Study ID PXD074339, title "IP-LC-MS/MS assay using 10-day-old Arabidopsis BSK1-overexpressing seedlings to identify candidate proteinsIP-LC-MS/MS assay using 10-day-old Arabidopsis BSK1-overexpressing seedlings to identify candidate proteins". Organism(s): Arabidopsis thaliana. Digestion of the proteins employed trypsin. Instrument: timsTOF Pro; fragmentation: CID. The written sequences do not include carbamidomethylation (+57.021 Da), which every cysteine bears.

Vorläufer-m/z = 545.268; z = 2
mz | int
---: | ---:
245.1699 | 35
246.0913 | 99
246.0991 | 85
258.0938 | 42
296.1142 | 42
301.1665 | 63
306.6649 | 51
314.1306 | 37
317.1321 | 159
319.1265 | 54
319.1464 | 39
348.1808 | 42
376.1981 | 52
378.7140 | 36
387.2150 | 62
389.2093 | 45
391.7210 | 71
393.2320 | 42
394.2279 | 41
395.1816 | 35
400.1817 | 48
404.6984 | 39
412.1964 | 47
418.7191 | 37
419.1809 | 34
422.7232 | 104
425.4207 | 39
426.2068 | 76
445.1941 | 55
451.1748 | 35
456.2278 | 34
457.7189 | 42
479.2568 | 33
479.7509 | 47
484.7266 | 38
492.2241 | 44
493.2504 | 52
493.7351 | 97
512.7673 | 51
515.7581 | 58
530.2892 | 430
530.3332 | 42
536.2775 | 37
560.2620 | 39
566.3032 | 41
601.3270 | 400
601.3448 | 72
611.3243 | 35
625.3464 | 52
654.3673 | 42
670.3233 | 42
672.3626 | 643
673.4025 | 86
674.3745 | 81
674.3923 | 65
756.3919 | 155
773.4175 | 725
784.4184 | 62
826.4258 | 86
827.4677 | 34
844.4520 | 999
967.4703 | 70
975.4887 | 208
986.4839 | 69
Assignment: NMATAAHFAR, probability 99%
Molecular formula: C46H72N16O13S
Theoretical neutral mass: 1088.5185 Da
Matched intensity: 65%
Backbone bonds with an ion: 7 of 9
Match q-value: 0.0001
Stretches of unproven order: F8-R10
Matched peaks: y3 = 393.2320, y4 = 530.2892, y5 = 601.3270, y5^2+ = 301.1665, y6 = 672.3626, y7 = 773.4175, y7^2+ = 387.2150, y8 = 844.4520, y8^2+ = 422.7232, y9 = 975.4887, b2 = 246.0913, b3 = 317.1321, b6 = 560.2620, y3-NH3 = 376.1981, y7-NH3 = 756.3919, y8-H2O = 826.4258, precursor-H2O^2+ = 536.2775